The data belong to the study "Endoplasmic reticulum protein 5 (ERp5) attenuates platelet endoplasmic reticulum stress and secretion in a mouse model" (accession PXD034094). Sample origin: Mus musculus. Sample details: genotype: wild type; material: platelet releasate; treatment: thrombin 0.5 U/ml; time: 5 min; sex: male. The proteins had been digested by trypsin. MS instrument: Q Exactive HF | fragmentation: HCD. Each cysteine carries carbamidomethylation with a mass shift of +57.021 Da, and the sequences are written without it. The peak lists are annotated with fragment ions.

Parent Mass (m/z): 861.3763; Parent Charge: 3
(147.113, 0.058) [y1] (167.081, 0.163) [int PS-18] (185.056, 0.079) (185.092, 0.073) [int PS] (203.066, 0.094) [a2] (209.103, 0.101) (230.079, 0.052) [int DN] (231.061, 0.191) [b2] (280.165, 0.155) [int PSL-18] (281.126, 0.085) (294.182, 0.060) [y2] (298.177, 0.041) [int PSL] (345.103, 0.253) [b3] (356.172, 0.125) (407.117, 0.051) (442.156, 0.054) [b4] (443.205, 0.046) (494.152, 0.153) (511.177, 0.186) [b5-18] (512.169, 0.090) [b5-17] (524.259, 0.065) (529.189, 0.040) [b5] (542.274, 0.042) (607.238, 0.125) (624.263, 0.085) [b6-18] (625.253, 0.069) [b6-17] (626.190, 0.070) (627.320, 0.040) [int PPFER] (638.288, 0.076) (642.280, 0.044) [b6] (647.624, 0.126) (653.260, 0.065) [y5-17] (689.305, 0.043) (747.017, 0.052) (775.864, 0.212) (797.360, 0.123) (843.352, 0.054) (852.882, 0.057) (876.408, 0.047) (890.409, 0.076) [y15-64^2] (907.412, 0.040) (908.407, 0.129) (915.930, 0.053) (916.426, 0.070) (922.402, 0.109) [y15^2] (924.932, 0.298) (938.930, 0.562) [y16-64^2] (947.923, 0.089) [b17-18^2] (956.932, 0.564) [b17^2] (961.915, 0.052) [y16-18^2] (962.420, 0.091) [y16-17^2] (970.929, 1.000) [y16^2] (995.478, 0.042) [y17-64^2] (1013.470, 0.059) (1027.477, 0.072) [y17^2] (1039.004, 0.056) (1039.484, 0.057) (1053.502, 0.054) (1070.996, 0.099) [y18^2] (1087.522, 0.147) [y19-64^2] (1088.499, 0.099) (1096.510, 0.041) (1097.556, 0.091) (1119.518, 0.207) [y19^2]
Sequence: DDNPSLPPFERPEAEAM[+15.9949]CTS[+27.9949]FK (confidence 0.20); DDNPSLPPFERPEAEAM[+15.9949]CT[+27.9949]SFK (confidence 0.15); anything else (confidence 0.65)
These differ only in where the modification sits.
Precursor neutral mass: 2581.107 Da